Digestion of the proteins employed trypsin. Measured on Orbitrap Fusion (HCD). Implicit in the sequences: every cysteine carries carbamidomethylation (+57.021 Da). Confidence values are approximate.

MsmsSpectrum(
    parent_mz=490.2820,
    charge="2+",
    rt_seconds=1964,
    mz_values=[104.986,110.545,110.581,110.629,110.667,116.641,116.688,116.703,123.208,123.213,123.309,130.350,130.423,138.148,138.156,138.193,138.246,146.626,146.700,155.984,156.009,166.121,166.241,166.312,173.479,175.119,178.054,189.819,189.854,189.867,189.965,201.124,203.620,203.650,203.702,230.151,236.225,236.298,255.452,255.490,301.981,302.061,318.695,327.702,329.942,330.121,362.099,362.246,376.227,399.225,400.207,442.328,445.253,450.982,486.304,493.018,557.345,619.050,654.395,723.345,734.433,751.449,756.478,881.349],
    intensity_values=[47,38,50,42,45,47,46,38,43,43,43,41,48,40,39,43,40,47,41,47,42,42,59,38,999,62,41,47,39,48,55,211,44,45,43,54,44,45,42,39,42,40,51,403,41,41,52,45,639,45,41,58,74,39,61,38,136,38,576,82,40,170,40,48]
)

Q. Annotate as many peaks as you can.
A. y1 (175.119) | a2 (201.124) | y6-H2O++ (318.695) | y6++ (327.702) | y7++ (376.227) | y4 (486.304) | y5 (557.345) | y6 (654.395) | y7 (751.449)

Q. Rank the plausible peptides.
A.
1) DLPPATPIR, 99%

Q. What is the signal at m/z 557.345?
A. That's y5 at m/z 557.345, in other words the last 5 residues (ATPIR), charge 1+.